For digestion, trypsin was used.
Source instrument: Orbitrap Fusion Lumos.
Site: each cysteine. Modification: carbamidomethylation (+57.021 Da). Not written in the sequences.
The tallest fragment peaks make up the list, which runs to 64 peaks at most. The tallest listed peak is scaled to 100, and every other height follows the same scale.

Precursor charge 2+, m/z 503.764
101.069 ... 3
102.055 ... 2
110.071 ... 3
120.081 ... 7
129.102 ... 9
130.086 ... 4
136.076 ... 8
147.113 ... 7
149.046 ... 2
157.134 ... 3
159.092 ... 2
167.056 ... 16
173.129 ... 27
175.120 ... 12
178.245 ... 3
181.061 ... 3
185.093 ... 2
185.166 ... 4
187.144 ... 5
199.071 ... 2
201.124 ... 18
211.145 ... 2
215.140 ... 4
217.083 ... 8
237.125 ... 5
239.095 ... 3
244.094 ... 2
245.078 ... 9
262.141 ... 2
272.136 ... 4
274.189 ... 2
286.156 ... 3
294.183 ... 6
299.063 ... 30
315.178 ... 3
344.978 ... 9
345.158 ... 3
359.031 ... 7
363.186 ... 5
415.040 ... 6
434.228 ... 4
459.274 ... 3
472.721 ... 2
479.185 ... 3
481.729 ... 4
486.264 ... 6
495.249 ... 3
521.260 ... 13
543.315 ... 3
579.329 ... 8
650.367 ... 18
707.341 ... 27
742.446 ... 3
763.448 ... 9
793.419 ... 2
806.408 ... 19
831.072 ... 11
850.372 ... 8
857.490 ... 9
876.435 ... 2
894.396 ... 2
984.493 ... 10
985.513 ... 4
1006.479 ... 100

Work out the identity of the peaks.
147.113 → y1 +K
262.141 → y2 +D
521.260 → y5 +TAS
707.341 → y6 +W
806.408 → y7 +V
201.124 → b2 +SL
486.264 → b4 +VW
129.102 → y1-18
130.086 → y1-17
173.129 → a2
495.249 → p-17^2
159.092 → imm(W)

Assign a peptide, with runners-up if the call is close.
SLVWTASDK
Confidence: fairly confident, 95%

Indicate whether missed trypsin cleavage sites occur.
It has none.

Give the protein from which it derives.
Autophagy-related protein 16 domain-containing protein (g.23178, A0A1B6H368, Cuerna arida), residues 149 to 157.

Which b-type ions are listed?
b2 and b4.

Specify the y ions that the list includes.
y1, y2, y5, y6 and y7.